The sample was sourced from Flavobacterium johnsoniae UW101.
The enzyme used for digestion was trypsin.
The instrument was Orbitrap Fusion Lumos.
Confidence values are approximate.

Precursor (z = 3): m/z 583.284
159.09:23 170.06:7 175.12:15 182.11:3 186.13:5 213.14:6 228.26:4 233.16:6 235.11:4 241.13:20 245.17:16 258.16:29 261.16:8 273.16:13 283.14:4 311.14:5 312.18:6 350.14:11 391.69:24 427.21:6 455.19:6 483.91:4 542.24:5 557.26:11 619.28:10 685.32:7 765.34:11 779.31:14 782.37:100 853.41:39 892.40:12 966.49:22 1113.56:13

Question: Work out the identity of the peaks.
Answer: {"175.12": "y1", "312.18": "y2", "557.26": "y4", "685.32": "y5", "782.37": "y6", "391.69": "y6++", "853.41": "y7", "427.21": "y7++", "966.49": "y8", "1113.56": "y9", "258.16": "a2", "233.16": "internal FL-CO", "235.11": "internal AY", "261.16": "internal FL", "283.14": "internal YF-CO", "311.14": "internal YF", "350.14": "internal DAY", "159.09": "immonium W"}

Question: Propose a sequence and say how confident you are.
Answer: WVDAYFLAPQNMHR
Probability: 0.99